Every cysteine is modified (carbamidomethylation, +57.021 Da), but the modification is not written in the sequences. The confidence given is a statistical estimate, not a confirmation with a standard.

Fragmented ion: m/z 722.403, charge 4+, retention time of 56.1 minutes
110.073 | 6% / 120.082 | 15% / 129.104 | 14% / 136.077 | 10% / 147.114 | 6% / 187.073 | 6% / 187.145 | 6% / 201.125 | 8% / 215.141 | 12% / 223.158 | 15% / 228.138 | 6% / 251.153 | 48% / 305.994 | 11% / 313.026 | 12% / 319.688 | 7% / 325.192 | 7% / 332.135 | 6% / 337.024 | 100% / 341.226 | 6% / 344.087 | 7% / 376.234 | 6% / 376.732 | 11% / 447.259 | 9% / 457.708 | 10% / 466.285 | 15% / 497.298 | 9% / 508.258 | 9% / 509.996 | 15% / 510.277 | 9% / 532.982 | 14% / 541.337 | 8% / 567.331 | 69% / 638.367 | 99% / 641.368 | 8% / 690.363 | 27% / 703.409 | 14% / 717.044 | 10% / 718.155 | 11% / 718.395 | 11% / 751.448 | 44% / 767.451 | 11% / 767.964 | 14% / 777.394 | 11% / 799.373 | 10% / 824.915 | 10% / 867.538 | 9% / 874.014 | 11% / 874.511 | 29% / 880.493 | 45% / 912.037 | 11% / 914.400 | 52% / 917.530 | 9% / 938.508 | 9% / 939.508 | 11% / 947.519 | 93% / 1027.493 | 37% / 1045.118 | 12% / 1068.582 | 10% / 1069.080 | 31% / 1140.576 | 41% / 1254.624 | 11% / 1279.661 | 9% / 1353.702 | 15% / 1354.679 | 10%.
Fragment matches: [(110.073, "immonium H"), (129.104, "y1-H2O"), (136.077, "immonium Y"), (147.114, "y1"), (223.158, "a2"), (228.138, "int. LN"), (251.153, "b2"), (319.688, "y5 2+"), (376.234, "y6 2+"), (457.708, "b7 2+"), (466.285, "y3"), (497.298, "y8 2+"), (508.258, "b4"), (567.331, "y4"), (638.367, "y5"), (703.409, "y12 2+"), (718.155, "prec-NH3 4+"), (751.448, "y6"), (767.451, "y13 2+"), (799.373, "b6"), (874.014, "y15 2+"), (880.493, "y7"), (914.400, "b7"), (938.508, "b16-H2O 2+"), (947.519, "b16 2+"), (1027.493, "b8"), (1068.582, "b18 2+"), (1140.576, "b9"), (1254.624, "b10"), (1353.702, "b11")]
Peptide matches:
1. HLQEYQDLLNVKLALDIEIATYRK, 99%
Modifications: none
Formula: C131H212N34O39
Theoretical neutral mass: 2885.5651 Da
Intensity explained: 61%
Bonds covered: 16 of 23
Protein's organism: Homo sapiens
Residues whose order the peaks leave open: H1-L2, Q3-E4, Y5-Q6, L13-D16, Y22-R23

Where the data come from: Sample organism: Homo sapiens. Peptides were produced with trypsin as the protease. MS/MS fragmentation: HCD.